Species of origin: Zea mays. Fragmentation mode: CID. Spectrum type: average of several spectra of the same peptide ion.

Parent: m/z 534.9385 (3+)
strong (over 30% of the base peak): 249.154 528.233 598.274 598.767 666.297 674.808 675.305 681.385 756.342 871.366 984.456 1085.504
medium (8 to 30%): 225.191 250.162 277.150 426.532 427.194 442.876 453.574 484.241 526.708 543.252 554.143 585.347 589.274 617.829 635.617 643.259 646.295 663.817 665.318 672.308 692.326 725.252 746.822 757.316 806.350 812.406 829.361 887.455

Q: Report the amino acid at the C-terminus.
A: Lysine [K].

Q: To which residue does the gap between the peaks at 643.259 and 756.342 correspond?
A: The spacing of 113.083 matches leucine or isoleucine (L/I), whose residue mass is 113.084.

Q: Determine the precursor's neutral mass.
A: In daltons, 1601.794, from (m/z − 1.00728) × 3.

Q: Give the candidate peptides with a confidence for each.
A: LYIQTIDLDHEDK
Match confidence: very high

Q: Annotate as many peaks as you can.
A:
- a2, 249.15
- a2+i, 250.16
- b2, 277.15
- y11(3+), 442.88
- y4, 528.23
- y9(2+), 543.25
- y10-H2O(2+), 598.27
- y10-NH3(2+), 598.77
- y5, 643.26
- y11(2+), 663.82
- y6, 756.34
- y7, 871.37
- y8, 984.46
- y9, 1085.50